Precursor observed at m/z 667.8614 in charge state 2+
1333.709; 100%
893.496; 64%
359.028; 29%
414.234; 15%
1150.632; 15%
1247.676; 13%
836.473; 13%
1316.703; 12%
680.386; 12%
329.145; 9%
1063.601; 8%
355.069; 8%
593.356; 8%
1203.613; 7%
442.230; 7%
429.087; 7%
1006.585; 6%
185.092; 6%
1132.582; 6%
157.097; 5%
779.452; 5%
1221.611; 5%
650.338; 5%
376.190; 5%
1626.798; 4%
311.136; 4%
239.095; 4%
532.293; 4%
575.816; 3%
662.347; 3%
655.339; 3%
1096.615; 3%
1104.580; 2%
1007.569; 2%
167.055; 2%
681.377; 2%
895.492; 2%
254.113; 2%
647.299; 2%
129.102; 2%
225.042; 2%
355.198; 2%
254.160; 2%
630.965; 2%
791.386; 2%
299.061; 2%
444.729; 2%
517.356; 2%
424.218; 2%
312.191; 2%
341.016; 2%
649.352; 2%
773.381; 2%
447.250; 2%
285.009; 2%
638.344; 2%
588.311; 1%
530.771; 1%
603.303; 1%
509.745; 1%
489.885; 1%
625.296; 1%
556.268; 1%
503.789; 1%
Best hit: SPSGIGGVSPRHAL
Chance of being right: 99%
PTMs: none; Molecular formula: C57H95N19O18; Calculated monoisotopic mass: 1333.7102 Da; Precursor error: -1.5 ppm; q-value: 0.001; Source protein: Protein Smaug homolog 2 (SAMD4B, Q5PRF9); Position in protein: 592-605; Taxon: Homo sapiens
Ion assignments:
y9: 893.496
a5: 414.234
y12: 1150.632
y13: 1247.676
y8: 836.473
y6: 680.386
b4: 329.145
y11: 1063.601
y5: 593.356
b13: 1203.613
b5: 442.230
y10: 1006.585
b2: 185.092
b12: 1132.582
a2: 157.097
y7: 779.452
b4-H2O: 311.136
y12++: 575.816
b8: 655.339
b3-H2O: 254.113
internal-PSGI: 355.198
internal-PR: 254.160
b5-H2O: 424.218
y9++: 447.250
b7: 556.268
y10++: 503.789

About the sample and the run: Sample from Homo sapiens. Experimental condition: strain: C1R.B*07:02; material: B-lymphoblastoid cells; genotype: transfected with HLA-B*07:02; treatment: uninfected; extract: HLA class I peptides immunopurified with W6/32 antibody; fraction: pool 3. The peptides went into the measurement without being digested by a protease. These spectra were measured on Q Exactive.